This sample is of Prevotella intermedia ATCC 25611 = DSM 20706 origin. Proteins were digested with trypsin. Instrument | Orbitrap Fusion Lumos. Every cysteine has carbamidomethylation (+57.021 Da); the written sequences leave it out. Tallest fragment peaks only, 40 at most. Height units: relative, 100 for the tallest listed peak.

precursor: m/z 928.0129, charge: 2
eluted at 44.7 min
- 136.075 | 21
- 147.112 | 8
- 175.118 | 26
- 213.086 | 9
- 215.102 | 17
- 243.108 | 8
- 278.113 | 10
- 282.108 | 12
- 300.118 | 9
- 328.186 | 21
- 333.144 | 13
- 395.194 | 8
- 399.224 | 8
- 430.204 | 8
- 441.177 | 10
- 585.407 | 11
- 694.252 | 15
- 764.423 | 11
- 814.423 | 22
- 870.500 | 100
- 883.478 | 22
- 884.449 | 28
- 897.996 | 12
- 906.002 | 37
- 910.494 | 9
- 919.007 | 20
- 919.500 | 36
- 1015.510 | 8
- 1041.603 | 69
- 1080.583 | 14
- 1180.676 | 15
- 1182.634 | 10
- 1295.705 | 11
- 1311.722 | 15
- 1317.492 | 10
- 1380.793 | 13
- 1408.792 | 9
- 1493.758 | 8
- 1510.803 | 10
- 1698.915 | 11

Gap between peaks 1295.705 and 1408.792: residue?
Taking the difference yields 113.087, in agreement with leucine or isoleucine (L/I), residue mass 113.084.

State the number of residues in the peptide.
Peptide length = 17 residues.

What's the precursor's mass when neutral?
1854.011 Da. Working: subtract the proton mass 1.00728 from the m/z, then multiply by 2.

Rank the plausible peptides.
{"DVLAQMRPGTILINTGR": "firm"}

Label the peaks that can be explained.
[(175.12, "y1"), (215.10, "b2"), (328.19, "b3"), (399.22, "b4"), (430.20, "y4-NH3"), (764.42, "y14^2"), (814.42, "b7"), (870.50, "y16^2"), (919.01, "p-H2O^2"), (919.50, "p-NH3^2"), (1041.60, "y10"), (1180.68, "y11-NH3"), (1182.63, "b11"), (1295.71, "b12"), (1311.72, "y12-NH3"), (1380.79, "a13"), (1408.79, "b13"), (1510.80, "y14-NH3")]

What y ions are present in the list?
y1, y10, y14 and y16.

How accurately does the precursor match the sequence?
The mass error is -1.8 ppm, as the calculated m/z is 928.0146.

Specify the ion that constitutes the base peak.
m/z 870.500, ion y16^2, the last 16 residues (VLAQMRPGTILINTGR), charge 2+.